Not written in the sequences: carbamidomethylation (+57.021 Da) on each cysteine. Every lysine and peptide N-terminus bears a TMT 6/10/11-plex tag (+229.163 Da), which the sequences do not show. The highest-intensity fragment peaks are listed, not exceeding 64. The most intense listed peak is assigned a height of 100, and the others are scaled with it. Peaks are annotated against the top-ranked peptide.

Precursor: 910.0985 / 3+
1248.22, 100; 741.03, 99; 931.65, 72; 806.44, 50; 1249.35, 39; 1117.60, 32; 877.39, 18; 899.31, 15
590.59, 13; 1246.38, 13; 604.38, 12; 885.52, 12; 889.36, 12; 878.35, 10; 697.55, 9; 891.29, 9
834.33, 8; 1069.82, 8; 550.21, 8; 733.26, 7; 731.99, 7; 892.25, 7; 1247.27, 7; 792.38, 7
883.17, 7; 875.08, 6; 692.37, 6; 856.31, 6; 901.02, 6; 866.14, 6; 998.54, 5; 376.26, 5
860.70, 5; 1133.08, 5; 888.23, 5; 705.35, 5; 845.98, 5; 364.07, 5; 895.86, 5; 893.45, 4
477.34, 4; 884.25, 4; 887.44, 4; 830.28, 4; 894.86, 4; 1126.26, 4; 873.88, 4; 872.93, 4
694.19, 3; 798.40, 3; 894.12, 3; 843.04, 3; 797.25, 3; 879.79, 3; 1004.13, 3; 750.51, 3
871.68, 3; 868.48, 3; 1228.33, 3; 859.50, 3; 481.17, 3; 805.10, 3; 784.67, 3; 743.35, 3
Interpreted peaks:
| m/z | ion |
|---|---|
| 376.26 | y1 |
| 477.34 | y2 |
| 590.59 | y3 |
| 604.38 | b3 |
| 692.37 | y9 2+ |
| 733.26 | b4 |
| 741.03 | y10 2+ |
| 798.40 | y11 2+ |
| 806.44 | b12 2+ |
| 830.28 | b5 |
| 834.33 | y5 |
| 889.36 | a6 |
| 899.31 | b13 2+ or b6-H2O |
| 931.65 | y6 |
| 998.54 | y15 2+ |
| 1117.60 | y7 |
| 1246.38 | y8 |
| 1247.27 | y8 M+1 |
| 1248.22 | b9 |
| 1249.35 | b9 M+1 |
Proposed sequence: VCDEPSSEDPHEWPEDITK 0.99
Chemical formula: C112[13C]8H180N26[15N]2O42S
Theoretical neutral mass: 2727.2740 Da
Organism: Homo sapiens

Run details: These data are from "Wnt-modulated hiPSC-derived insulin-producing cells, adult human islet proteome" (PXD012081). Organism of origin: Homo sapiens. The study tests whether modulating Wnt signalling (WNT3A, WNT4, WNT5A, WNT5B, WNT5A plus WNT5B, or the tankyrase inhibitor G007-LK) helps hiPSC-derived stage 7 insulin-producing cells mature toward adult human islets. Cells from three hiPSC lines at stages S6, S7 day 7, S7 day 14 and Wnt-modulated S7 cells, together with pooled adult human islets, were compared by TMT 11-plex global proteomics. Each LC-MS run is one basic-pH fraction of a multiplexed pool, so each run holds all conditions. Sample conditions: run type: fraction series; material: hiPSC-derived pancreatic endocrine cells and adult pancreatic islets (mixed in TMT pool); extract: basic pH reversed-phase peptide fraction. Proteins were cut into peptides with trypsin. Fragmentation: CID; instrument: Orbitrap Fusion. Fragment masses are of low resolution, good to about 0.5 m/z.